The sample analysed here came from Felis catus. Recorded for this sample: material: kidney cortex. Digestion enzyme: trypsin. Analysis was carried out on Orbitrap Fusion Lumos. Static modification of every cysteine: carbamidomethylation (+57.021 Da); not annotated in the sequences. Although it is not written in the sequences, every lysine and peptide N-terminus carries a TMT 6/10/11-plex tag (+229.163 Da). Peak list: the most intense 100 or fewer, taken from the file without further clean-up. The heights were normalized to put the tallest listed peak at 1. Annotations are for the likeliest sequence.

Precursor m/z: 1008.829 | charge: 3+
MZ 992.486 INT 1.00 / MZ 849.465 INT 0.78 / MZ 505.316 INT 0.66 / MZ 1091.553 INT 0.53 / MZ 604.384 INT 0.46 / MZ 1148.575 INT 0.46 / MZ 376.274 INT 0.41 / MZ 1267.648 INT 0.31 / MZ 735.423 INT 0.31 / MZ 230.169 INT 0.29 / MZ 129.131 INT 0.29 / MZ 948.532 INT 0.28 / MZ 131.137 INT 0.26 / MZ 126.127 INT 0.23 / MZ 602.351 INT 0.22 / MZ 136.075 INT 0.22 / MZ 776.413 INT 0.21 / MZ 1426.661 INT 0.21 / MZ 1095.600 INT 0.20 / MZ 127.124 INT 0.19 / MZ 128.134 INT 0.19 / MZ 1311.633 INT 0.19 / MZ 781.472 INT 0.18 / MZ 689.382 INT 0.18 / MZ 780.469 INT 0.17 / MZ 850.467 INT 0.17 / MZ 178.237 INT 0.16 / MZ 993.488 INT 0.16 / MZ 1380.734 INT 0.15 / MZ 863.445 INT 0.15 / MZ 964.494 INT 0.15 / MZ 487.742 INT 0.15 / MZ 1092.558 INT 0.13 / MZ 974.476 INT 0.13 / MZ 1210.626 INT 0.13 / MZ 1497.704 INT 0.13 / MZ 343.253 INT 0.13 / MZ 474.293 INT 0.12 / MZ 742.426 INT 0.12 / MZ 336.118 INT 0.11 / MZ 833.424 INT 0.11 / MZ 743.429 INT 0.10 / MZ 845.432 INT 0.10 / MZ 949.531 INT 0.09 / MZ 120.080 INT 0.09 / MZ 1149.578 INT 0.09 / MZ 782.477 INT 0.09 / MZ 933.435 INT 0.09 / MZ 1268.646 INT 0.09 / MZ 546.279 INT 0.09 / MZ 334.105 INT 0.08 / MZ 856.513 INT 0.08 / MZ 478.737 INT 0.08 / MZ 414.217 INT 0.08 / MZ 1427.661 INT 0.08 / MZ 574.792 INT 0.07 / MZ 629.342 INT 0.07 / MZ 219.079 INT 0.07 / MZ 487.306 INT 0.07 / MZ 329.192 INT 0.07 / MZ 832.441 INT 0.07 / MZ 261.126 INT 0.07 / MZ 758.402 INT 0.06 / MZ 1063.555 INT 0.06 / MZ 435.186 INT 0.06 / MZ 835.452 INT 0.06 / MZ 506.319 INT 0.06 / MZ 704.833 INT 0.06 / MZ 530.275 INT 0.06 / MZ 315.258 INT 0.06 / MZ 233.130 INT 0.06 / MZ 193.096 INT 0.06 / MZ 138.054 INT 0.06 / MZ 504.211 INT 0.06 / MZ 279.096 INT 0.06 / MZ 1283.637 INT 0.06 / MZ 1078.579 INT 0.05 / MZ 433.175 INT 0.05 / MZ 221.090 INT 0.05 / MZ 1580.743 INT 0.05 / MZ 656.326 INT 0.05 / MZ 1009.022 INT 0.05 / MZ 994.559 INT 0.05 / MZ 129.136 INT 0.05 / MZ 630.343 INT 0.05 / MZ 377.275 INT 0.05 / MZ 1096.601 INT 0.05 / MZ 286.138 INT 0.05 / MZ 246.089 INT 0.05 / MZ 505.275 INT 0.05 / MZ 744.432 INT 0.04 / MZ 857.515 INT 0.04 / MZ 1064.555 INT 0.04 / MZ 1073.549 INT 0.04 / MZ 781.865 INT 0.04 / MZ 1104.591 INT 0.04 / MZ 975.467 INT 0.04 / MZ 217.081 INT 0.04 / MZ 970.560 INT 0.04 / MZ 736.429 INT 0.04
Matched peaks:
y1: 376.274
y2: 505.316
y3: 604.384
y4: 735.423
y5: 849.465
y6: 948.532
y7: 1095.600
y8: 1210.626
y9: 1267.648
y10: 1380.734
b1: 343.253
b2: 474.293
b3: 602.351
b4: 689.382
b5: 776.413
b6: 863.445
b7: 992.486
b8: 1091.553
b9: 1148.575
b10: 1311.633
b11: 1426.661
b12: 1497.704
y2-H2O: 487.306
y5-NH3: 832.441
y7-NH3: 1078.579
b5-H2O: 758.402
b6-H2O: 845.432
b7-H2O: 974.476
b7-NH3: 975.467
b8-H2O: 1073.549
b13-CH4SO: 1580.743
a1: 315.258
a6: 835.452
a7: 964.494
a8: 1063.555
a10: 1283.637
int. GY-CO: 193.096
int. SE: 217.081
int. AM(+15.99): 219.079
int. GY: 221.090
int. M(+15.99)L-CO: 233.130
int. NM: 246.089
int. M(+15.99)L: 261.126
int. YD: 279.096
int. EVG: 286.138
int. DAM(+15.99): 334.105
int. GYD: 336.118
int. M(+15.99)LGD: 433.175
int. VGYD: 435.186
F immonium: 120.080
Y immonium: 136.075
cleaved tag: 230.169
reporter: 126.127
reporter: 127.124
reporter: 128.134
reporter: 129.131
reporter: 129.136
reporter: 131.137
y1 13C: 377.275
y2 13C: 506.319
y4 13C: 736.429
y5 13C: 850.467
y6 13C: 949.531
b7 13C: 993.488
a8 13C: 1064.555
b8 13C: 1092.558
y7 13C: 1096.601
b9 13C: 1149.578
y9 13C: 1268.646
b11 13C: 1427.661
Matches: {"IMQSSSEVGYDAM(+15.99)LGDFVNMVEK": "firm, 99%"}
PTMs: oxidation on M13
Formula: C125[13C]8H212N28[15N]2O43S3
Calculated mass: 3023.4696 Da
Backbone bonds with an ion: 22 of 22
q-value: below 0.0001
Source protein: 60 kDa heat shock protein, mitochondrial (A0ABI7YC12)
Protein positions: 484-506
Species: Felis catus
Measured neutral mass: 3023.465 Da
Likely interfering peptide: GGADVIINCTGVWAGSLQPDPLLQPGR (3+), giving y3 329.192, b4 530.275, b5 629.342, b6 742.426, y7 780.469